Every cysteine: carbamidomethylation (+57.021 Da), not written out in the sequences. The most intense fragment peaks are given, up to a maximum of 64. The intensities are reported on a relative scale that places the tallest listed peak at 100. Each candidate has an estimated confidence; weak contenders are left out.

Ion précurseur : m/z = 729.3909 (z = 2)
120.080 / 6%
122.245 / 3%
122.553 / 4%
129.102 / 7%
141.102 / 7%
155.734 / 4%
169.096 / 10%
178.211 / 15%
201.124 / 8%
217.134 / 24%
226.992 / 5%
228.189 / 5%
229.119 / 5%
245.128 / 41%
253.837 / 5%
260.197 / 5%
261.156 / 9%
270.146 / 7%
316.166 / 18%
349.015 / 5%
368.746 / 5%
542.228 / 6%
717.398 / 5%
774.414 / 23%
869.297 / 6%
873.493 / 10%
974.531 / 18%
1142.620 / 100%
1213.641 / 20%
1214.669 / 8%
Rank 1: FPAPATVAQQSVNK
Chance of being right: 0.90
Could also be: none in contention
Modified residues: none; Chemical formula: C65H104N18O20; Calculated mass: 1456.7674 Da; Bonds covered: 6 of 13; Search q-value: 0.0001; Protein: Uncharacterized protein LOC113500661 isoform X1 (LOC113500661, A0A7E5W9K7); Residues: 604-617; Measured neutral mass: 1456.767 Da
Peak assignments:
261.156  y2 +NK
774.414  y7
873.493  y8 +V
974.531  y9 +T
1142.620  y11 +PA
1213.641  y12 +A
245.128  b2 +FP
316.166  b3 +A
129.102  y1-H2O
217.134  a2
141.102  internal PA-CO
169.096  internal PA
201.124  internal TV
270.146  internal PAT
120.080  F immonium

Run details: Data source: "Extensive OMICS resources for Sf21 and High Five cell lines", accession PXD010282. The study's record names Spodoptera frugiperda and Trichoplusia ni. Sample details: strain: High Five; material: cells; extract: tryptic peptides, high pH reversed-phase prefractionated; method: MaxQuant Andromeda peak list, HCD FTMS. Protease for the digest: trypsin. The peak lists were processed by MaxQuant, which moves fragments of known charge to their 1+ m/z.